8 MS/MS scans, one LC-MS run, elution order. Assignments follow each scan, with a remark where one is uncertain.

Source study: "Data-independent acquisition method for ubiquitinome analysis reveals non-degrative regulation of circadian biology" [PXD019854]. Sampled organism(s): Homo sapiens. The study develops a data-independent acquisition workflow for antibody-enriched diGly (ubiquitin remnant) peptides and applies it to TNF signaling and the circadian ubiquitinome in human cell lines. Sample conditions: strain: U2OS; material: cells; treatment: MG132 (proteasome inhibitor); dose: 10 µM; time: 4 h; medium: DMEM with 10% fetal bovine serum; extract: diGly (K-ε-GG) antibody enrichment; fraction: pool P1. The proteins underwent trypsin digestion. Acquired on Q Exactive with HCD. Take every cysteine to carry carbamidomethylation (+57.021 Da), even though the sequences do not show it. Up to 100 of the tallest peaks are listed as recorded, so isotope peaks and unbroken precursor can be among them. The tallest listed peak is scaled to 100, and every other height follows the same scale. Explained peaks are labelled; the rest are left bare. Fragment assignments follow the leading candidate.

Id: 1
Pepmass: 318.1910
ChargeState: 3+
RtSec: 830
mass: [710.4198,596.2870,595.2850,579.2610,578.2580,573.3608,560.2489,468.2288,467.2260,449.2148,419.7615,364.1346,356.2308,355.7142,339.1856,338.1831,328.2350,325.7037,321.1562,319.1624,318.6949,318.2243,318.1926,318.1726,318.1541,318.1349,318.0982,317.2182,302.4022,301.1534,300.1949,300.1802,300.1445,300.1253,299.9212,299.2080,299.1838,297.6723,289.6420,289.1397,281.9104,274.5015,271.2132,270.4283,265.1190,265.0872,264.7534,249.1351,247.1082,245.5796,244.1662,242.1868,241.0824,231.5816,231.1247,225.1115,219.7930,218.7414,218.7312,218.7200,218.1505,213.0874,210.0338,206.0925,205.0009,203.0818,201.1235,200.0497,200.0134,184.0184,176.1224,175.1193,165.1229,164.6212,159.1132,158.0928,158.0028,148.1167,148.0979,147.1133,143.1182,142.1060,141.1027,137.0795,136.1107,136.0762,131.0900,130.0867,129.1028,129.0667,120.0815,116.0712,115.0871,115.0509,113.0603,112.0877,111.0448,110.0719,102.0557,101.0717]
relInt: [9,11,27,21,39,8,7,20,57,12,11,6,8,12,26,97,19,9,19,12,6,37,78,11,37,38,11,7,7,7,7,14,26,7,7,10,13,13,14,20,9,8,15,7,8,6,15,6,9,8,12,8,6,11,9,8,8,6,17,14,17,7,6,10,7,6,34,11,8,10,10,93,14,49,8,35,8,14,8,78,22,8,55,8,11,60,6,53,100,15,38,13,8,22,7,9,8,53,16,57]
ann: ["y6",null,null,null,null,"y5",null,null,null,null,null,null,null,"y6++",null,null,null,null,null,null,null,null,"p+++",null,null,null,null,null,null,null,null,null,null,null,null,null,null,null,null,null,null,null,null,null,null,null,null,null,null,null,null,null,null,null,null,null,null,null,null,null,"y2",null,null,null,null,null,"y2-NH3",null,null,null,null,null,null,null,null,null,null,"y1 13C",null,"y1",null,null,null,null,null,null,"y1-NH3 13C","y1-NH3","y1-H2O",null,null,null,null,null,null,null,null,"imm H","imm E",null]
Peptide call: K[GG]HELLAK - probable

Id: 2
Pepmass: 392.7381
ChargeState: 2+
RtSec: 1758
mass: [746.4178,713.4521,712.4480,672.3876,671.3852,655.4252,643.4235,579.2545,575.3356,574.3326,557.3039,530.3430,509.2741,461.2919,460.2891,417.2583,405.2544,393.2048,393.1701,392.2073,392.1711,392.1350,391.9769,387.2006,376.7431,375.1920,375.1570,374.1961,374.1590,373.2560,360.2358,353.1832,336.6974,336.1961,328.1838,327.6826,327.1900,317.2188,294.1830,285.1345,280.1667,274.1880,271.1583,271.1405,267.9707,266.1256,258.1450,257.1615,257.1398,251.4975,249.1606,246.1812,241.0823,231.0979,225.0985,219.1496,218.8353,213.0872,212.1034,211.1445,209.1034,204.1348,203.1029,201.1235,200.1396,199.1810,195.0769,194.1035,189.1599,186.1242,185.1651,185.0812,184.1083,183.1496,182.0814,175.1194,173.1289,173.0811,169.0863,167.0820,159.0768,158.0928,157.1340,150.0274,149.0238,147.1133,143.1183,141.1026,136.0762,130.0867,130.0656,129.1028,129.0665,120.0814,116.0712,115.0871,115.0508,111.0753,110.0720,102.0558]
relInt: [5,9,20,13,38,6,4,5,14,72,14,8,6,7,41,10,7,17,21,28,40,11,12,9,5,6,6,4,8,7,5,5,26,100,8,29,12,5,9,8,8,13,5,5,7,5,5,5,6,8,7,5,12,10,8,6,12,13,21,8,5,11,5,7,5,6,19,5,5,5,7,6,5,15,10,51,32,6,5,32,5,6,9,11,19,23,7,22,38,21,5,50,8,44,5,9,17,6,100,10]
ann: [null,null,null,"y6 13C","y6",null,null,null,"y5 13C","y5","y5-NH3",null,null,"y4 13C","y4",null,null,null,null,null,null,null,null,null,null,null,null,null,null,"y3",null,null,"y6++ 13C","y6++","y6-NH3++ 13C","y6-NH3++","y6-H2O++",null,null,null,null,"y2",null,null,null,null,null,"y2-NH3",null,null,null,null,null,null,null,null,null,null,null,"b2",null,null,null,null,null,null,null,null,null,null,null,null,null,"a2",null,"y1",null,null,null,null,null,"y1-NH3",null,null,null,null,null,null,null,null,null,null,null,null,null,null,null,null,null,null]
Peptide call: LPNSVVR - probable

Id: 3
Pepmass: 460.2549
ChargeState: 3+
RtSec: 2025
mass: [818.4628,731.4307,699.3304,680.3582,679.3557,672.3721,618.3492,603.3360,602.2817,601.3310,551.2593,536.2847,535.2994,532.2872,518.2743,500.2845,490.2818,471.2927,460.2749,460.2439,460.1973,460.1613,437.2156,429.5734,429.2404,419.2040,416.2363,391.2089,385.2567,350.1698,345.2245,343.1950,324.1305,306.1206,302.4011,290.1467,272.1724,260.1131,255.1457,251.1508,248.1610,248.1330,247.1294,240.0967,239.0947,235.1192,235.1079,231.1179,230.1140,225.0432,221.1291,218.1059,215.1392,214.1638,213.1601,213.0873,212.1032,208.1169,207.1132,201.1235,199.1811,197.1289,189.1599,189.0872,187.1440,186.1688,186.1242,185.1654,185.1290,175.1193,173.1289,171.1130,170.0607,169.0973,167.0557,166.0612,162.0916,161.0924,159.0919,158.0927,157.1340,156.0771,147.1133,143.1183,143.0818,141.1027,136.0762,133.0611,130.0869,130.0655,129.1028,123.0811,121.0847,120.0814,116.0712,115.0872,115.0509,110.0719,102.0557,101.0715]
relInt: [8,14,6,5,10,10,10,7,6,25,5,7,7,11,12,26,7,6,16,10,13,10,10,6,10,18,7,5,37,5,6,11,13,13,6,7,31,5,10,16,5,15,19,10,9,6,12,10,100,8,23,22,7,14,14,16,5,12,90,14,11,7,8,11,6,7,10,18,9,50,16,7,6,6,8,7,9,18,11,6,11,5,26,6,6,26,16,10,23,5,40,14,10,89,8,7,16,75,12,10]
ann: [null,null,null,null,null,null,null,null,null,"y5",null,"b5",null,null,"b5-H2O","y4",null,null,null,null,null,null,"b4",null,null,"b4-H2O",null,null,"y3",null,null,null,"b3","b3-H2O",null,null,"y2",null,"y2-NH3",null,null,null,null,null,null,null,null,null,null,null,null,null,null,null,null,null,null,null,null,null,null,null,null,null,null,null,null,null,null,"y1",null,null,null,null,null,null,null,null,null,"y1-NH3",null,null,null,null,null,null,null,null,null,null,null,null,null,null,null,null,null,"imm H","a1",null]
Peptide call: EGHLVK[GG]TDIPR - confident

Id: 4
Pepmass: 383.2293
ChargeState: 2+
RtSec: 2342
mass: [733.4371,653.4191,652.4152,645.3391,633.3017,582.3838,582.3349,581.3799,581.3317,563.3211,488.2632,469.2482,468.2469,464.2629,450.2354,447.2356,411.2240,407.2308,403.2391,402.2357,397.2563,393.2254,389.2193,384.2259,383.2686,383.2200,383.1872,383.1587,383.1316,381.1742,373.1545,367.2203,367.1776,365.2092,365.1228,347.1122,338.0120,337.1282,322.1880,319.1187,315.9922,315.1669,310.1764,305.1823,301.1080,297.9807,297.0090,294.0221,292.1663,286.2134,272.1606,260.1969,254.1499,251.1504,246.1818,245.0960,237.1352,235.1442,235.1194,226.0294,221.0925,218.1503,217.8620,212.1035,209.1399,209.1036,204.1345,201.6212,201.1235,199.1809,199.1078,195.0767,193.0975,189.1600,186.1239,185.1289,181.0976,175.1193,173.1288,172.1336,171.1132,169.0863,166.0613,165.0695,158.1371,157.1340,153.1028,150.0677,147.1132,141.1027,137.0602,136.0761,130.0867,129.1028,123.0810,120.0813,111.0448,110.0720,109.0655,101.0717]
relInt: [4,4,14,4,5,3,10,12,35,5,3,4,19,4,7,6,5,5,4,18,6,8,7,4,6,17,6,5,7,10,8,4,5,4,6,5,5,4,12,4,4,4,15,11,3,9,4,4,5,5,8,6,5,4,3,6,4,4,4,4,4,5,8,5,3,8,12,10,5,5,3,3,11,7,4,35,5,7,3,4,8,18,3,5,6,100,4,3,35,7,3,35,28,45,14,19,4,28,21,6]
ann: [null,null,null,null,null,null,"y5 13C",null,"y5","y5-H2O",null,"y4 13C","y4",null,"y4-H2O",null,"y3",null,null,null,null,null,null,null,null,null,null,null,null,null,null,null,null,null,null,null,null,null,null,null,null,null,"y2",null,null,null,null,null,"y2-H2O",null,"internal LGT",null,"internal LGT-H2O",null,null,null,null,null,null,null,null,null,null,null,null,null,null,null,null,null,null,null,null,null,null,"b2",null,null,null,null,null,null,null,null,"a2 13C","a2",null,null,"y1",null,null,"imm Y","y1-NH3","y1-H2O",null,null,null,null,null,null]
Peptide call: ALLGTYK - probable

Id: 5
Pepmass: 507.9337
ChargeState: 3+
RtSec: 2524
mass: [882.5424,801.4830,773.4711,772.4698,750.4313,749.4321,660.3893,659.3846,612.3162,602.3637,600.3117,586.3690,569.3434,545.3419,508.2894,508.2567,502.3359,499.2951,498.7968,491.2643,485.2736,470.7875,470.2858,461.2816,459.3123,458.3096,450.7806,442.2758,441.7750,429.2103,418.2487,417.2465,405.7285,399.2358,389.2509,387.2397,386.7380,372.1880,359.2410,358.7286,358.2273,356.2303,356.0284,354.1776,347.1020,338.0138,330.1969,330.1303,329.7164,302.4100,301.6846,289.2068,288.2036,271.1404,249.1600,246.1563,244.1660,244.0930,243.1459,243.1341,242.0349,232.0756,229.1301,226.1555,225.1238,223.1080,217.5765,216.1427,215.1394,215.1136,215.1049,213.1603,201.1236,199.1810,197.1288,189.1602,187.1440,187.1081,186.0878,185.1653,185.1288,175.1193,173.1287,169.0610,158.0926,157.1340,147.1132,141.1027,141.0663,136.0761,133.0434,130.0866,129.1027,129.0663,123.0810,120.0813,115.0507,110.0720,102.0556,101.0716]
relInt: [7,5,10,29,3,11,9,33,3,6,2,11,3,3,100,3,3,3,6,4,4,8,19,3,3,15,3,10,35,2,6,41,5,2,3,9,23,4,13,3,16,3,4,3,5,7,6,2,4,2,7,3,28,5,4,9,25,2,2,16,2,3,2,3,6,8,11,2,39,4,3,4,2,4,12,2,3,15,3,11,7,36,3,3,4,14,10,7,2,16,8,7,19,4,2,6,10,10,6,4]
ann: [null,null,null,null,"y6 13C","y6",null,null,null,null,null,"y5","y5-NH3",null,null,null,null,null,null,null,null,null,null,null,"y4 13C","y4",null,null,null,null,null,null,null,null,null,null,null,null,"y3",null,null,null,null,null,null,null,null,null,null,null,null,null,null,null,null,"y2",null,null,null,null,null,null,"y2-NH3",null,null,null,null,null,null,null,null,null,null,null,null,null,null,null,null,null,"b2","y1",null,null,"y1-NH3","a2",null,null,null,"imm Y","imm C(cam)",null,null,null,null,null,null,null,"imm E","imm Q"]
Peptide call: LACGEK[GG]YQVLAR - confident

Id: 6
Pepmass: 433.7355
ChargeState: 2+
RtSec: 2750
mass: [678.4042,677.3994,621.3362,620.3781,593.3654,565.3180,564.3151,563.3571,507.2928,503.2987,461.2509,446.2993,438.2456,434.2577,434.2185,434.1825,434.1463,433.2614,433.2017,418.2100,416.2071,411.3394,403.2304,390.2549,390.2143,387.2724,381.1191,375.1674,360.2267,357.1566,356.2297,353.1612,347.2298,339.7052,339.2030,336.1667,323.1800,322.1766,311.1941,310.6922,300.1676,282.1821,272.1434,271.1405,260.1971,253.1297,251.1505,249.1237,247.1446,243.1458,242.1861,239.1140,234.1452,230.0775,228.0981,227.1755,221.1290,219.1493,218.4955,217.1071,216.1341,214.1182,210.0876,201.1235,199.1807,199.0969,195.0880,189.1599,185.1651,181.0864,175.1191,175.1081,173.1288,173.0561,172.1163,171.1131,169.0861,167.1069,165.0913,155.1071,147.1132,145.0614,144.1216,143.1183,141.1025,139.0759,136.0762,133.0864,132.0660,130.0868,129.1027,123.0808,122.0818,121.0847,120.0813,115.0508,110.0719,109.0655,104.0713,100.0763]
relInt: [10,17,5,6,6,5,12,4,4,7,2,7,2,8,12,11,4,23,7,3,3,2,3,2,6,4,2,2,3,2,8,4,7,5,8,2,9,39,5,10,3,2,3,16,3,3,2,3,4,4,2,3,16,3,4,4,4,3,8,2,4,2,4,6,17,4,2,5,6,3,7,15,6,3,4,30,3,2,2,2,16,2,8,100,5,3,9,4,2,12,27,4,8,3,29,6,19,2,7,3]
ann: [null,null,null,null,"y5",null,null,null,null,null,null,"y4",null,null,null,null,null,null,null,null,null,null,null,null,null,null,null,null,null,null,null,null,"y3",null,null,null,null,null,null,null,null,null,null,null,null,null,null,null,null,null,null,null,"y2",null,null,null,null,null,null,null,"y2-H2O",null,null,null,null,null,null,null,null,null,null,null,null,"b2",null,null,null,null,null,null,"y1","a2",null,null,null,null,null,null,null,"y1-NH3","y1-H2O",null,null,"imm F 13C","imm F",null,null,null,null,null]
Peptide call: DGTFVISK - probable

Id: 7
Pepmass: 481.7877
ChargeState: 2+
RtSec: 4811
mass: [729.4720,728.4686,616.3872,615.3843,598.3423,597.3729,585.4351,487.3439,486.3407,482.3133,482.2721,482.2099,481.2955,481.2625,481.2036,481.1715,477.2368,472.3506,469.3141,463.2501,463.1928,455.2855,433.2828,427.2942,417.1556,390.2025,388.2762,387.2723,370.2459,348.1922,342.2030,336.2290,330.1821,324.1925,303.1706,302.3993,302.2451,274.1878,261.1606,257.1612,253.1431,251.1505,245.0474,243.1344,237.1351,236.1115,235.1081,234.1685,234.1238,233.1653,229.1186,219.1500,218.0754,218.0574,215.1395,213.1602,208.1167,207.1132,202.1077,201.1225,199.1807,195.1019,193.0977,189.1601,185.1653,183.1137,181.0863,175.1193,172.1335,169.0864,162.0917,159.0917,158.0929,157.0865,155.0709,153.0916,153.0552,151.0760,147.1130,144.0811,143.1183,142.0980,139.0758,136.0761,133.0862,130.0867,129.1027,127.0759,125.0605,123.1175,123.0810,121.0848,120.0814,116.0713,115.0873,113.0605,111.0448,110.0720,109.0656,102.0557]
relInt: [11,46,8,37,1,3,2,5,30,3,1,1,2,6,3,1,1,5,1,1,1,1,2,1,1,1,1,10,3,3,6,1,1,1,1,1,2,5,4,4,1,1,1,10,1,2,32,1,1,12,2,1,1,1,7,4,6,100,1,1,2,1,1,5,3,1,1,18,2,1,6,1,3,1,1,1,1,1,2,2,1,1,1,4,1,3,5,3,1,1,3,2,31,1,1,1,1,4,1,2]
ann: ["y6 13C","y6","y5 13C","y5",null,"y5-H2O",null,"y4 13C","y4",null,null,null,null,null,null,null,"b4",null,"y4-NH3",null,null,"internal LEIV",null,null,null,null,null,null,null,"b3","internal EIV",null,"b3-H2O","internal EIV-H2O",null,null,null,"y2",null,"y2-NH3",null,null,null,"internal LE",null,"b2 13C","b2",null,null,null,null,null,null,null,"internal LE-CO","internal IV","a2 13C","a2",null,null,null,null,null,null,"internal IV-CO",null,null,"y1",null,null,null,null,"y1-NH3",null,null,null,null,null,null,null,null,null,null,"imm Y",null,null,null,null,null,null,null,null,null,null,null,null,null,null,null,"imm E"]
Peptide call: YALEIVVR - unlikely

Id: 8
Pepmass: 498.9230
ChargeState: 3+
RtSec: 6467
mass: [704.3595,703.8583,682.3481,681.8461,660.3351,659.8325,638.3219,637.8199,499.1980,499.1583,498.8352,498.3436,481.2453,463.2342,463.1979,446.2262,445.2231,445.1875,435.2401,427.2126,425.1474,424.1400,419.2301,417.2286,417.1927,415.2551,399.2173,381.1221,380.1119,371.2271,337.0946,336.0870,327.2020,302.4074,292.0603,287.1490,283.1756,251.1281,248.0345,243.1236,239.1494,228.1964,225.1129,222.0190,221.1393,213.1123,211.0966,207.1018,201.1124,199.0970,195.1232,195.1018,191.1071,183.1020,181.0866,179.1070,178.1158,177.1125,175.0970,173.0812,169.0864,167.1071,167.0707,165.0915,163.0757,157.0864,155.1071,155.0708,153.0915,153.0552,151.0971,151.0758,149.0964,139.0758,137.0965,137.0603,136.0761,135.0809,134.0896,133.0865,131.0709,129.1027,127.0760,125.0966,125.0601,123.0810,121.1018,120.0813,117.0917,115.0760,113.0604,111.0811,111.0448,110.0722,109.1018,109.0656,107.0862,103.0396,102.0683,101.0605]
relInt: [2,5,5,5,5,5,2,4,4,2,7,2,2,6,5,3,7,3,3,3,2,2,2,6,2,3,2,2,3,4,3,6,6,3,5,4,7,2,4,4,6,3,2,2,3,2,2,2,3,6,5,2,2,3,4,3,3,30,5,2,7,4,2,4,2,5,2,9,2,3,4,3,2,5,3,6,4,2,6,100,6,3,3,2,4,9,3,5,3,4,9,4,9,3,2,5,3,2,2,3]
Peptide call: none found